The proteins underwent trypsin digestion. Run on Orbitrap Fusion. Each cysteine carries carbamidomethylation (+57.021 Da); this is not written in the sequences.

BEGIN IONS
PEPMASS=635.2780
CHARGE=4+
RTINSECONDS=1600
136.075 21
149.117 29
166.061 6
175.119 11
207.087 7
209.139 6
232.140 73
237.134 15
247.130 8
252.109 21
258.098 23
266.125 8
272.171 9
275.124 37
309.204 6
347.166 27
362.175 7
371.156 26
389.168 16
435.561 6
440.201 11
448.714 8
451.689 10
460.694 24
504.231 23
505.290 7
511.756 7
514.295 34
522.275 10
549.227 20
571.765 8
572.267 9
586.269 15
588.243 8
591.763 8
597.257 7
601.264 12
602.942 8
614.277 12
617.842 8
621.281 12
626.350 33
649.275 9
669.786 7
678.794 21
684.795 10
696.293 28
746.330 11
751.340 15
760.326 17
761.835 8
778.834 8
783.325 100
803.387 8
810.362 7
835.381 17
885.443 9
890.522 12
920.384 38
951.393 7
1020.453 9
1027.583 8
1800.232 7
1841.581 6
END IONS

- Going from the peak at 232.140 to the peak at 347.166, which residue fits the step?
  Measured gap 115.026 versus residue mass 115.027: a match to aspartate (D).

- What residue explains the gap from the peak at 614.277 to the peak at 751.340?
  A gap of 137.063 fits histidine (H), residue mass 137.059.

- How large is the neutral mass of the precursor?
  Subtract 1.00728 from the m/z and multiply the result by 4: 2537.083 Da.

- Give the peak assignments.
  y1 = 175.119, y2 = 232.140, y3 = 347.166, y5 = 549.227, y6 = 696.293, y7 = 783.325, y8 = 920.384, y8^2+ = 460.694, y10^2+ = 591.763, y11^2+ = 649.275, y12^2+ = 684.795, b2 = 275.124, b3 = 389.168, b5 = 614.277, b6 = 751.340, b7^2+ = 440.201, b8^2+ = 504.231, b10^2+ = 621.281, b11^2+ = 678.794, b12^2+ = 760.326, y8-H2O^2+ = 451.689, b3-H2O = 371.156, b5-NH3 = 597.257, b11-H2O^2+ = 669.786, a2 = 247.130, VH-CO internal = 209.139, VH internal = 237.134, HN internal = 252.109, QH internal = 266.125, Y immonium = 136.075

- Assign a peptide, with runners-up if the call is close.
  HHNPQHQQYAN[Deamidated]YVHSFSDDGR (prob. 0.99)